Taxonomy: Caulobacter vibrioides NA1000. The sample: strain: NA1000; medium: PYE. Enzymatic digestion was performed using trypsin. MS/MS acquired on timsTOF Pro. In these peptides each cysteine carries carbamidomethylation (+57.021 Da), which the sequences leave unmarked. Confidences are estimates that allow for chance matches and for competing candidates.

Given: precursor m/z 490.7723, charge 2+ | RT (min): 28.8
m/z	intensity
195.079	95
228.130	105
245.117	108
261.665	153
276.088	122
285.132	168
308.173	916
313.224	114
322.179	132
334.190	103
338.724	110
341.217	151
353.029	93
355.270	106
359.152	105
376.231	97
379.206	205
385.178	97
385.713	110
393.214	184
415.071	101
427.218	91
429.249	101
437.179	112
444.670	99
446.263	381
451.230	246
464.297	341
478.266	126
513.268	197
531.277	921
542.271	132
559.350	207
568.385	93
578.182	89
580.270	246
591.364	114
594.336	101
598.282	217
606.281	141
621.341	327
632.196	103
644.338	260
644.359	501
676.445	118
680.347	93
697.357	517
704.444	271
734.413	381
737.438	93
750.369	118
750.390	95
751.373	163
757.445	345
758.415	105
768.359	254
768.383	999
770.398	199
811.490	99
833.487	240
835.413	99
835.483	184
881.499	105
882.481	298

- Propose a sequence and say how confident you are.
  VLAVHALEE [very high]

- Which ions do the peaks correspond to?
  {"598.282": "y5", "697.357": "y6", "768.383": "y7", "591.364": "b6", "704.444": "b7", "833.487": "b8", "580.270": "y5-H2O", "750.369": "y7-H2O", "676.445": "a7", "308.173": "int(AVH)", "379.206": "int(AVHA)", "451.230": "int(HALE)"}